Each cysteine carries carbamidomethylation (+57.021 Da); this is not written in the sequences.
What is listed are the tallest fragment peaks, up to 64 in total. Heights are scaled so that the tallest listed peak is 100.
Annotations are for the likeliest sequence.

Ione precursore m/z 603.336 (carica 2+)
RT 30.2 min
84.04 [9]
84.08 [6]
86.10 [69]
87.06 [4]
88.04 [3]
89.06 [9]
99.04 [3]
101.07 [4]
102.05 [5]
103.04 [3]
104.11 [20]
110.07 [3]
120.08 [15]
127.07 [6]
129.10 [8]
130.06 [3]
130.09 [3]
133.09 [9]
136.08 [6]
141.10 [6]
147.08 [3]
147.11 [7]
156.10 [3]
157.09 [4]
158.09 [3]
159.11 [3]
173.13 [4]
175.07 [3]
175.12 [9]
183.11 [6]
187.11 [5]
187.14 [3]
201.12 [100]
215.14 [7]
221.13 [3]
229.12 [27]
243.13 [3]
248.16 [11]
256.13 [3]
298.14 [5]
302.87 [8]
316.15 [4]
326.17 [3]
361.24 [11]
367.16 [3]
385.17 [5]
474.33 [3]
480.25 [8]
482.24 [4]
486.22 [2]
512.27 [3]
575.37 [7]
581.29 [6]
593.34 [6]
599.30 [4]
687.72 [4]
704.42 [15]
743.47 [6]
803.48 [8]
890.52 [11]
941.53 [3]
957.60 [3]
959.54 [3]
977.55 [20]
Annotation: 201.12 is a2, 86.10 is immonium L/I, 229.12 is b2, 977.55 is y9, 704.42 is y6, 248.16 is y2, 890.52 is y8, 361.24 is y3, 803.48 is y7, 129.10 is y1-H2O, 575.37 is y5, 215.14 is int(TL), 147.11 is y1, 84.08 is immonium K-NH3, 298.14 is b3-H2O, 385.17 is b4-H2O, 187.11 is int(SV), 316.15 is b3, 474.33 is y4, 175.07 is int(SS), 88.04 is a1, 959.54 is y9-H2O, 159.11 is int(SV-CO), 147.08 is int(SS-CO), 187.14 is int(TL-CO), 130.09 is y1-NH3
Peptide candidates:
1) DLSSVQ[Deamidated]TLLTK	very high
Modifications: deamidation on Q6 | Calculated monoisotopic mass: 1204.6551 Da | Matched intensity: 63% | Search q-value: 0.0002 | From protein: Spectrin alpha chain, non-erythrocytic 1 (Sptan1, P16546) | Species: Mus musculus | Measured neutral mass: 1204.657 Da | Order not fixed by the main ion series: D1-L2

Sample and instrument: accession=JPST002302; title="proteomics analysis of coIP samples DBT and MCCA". Taxon: Mus musculus. Experimental condition: genotype: wild type; treatment: anti-MCCA antibody pull-down. Digested with trypsin. Spectra from Q Exactive, fragmentation method HCD.